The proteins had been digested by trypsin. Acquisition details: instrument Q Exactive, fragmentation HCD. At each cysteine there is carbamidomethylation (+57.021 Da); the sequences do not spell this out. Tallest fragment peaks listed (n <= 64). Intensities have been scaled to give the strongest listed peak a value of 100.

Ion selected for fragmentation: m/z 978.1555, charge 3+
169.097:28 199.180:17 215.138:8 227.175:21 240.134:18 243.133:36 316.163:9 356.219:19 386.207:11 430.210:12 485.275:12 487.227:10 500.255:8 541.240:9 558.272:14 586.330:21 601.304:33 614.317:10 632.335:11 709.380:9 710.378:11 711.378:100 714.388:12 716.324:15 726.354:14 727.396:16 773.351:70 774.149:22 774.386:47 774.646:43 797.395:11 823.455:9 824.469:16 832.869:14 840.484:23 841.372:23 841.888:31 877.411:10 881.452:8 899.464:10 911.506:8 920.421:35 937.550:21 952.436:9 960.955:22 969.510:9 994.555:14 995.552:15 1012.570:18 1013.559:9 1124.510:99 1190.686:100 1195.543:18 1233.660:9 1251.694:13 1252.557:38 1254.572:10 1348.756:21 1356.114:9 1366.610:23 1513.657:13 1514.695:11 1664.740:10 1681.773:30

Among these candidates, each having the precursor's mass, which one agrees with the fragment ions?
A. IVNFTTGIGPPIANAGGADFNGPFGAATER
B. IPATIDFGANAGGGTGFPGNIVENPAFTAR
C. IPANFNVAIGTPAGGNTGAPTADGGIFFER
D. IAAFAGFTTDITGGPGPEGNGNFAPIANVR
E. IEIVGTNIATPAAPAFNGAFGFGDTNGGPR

E, that is, IEIVGTNIATPAAPAFNGAFGFGDTNGGPR. Matched b and y ions by option: 0 for A, 0 for B, 1 for C, 1 for D and 21 for E.

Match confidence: 99%
Identified fragments: 386.207 (y4); 500.255 (y5); 601.304 (y6); 716.324 (y7); 773.351 (y8); 920.421 (y9); 1124.510 (y11); 1195.543 (y12); 1252.557 (y13); 1366.610 (y14); 1513.657 (y15); 1681.773 (y17); 960.955 (y20^2); 243.133 (b2); 356.219 (b3); 727.396 (b7); 840.484 (b8); 911.506 (b9); 1012.570 (b10); 1251.694 (b13); 1348.756 (b14); 1664.740 (y17-NH3); 832.869 (y17-NH3^2); 952.436 (y20-NH3^2); 709.380 (b7-H2O); 710.378 (b7-NH3); 823.455 (b8-NH3); 994.555 (b10-H2O); 995.552 (b10-NH3); 1233.660 (b13-H2O); 215.138 (a2); 169.097 (internal PA); 240.134 (internal PAA); 316.163 (internal PAF); 430.210 (internal PAFN); 487.227 (internal PAFNG)